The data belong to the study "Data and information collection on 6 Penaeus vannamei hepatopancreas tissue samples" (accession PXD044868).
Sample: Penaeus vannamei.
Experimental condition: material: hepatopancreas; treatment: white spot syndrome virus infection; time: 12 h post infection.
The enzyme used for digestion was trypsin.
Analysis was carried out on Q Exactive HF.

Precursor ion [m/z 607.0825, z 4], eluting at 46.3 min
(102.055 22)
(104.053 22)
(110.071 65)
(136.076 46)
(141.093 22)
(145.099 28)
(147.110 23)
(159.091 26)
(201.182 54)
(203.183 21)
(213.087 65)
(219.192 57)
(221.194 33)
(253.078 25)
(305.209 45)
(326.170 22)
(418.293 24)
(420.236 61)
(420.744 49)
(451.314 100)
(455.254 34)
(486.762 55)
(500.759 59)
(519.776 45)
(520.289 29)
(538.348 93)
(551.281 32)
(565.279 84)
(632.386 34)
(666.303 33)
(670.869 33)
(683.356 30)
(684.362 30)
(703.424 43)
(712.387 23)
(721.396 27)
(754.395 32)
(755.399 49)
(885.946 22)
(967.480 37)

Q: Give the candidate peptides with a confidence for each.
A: [iTRAQ8plex]-MDDLK[iTRAQ8plex]ETMESVSK[iTRAQ8plex] (almost certain)

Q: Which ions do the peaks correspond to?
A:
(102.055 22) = imm E
(104.053 22) = imm M
(110.071 65) = none
(136.076 46) = none
(141.093 22) = none
(145.099 28) = none
(147.110 23) = none
(159.091 26) = none
(201.182 54) = none
(203.183 21) = none
(213.087 65) = none
(219.192 57) = none
(221.194 33) = none
(253.078 25) = none
(305.209 45) = none
(326.170 22) = none
(418.293 24) = none
(420.236 61) = none
(420.744 49) = none
(451.314 100) = y1
(455.254 34) = none
(486.762 55) = none
(500.759 59) = none
(519.776 45) = none
(520.289 29) = none
(538.348 93) = y2
(551.281 32) = b2
(565.279 84) = none
(632.386 34) = none
(666.303 33) = b3
(670.869 33) = b6++
(683.356 30) = none
(684.362 30) = none
(703.424 43) = none
(712.387 23) = b7-H2O++
(721.396 27) = b7++
(754.395 32) = none
(755.399 49) = none
(885.946 22) = b10-H2O++
(967.480 37) = none

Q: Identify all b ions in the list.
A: b2, b3, b6 and b7.

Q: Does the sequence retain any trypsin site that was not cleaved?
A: Number missed: 1, directly after K5.

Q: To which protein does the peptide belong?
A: Dystonin (C7M84_001424, A0A423TTR8), residues 2527 to 2539.

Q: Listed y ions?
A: y1 and y2.